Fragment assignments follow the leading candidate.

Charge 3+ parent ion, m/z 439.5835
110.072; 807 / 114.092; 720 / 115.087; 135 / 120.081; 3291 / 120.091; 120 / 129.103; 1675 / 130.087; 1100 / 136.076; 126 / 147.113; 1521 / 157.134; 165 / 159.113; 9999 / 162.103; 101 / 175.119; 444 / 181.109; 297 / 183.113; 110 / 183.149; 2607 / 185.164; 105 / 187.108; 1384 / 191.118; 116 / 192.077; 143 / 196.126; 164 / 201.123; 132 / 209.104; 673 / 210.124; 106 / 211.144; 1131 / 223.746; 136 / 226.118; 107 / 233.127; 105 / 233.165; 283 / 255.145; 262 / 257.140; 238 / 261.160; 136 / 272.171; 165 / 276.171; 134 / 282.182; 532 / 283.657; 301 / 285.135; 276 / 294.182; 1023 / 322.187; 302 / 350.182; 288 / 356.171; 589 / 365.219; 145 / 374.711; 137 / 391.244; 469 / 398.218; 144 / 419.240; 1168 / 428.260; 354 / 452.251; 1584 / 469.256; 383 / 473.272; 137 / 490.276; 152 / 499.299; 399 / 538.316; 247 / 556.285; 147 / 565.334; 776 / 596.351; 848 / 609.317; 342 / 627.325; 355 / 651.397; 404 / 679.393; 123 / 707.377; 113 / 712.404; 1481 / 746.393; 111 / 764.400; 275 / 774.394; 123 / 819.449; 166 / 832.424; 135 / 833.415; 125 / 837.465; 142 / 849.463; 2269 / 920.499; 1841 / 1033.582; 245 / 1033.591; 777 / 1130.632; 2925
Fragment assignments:
- y1, 147.113
- y2, 294.182
- y3, 365.219
- y3^2+, 183.113
- y4, 452.251
- y5, 565.334
- y6, 712.404
- y7, 849.463
- y8, 920.499
- y9, 1033.582
- y10, 1130.632
- b2, 187.108
- y1-H2O, 129.103
- y1-NH3, 130.087
- y2-H2O, 276.171
- a2, 159.113
- int AH-CO, 181.109
- int PL-CO, 183.149
- int IS, 201.123
- int AH, 209.104
- int PL, 211.144
- int FI-CO, 233.165
- int HF-CO, 257.140
- int FI, 261.160
- int PLA, 282.182
- int HF, 285.135
- int LAH, 322.187
- int AHF, 356.171
- int HFI, 398.218
- int PLAH, 419.240
- int LAHF, 469.256
- int PLAHFI, 679.393
- immonium H, 110.072
- immonium F, 120.081
Putative IDs: {"SVPLAHFISAFK": 0.99}
PTMs: none; Chemical formula: C64H97N15O15; Calculated mass: 1315.7289 Da; Precursor mass error: -0.1 ppm; Share of listed intensity explained: 81%; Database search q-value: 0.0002; Organism: Verticillium dahliae; Observed mass: 1315.729 Da; Order not fixed by the main ion series: S1-V2

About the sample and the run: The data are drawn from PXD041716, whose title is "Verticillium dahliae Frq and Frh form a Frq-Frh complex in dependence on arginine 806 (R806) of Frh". In terms of species, the sample is from Verticillium dahliae JR2. The study tests whether the clock proteins Frq and Frh of the plant pathogenic fungus Verticillium dahliae form a complex, and whether this depends on arginine 806 of Frh. GFP pull-downs from strains expressing Frh-GFP or Frh(R806H)-GFP were compared with a wild-type control carrying free GFP, in three biological replicates. Experimental condition: strain: JR2; material: mycelium; medium: simulated xylem medium; time: 2 days; extract: GFP pull-down eluate. Digestion: trypsin. Acquired on Q Exactive HF. These are deconvoluted peaks, so an ion of higher charge, the precursor included, can appear at its 1+ m/z.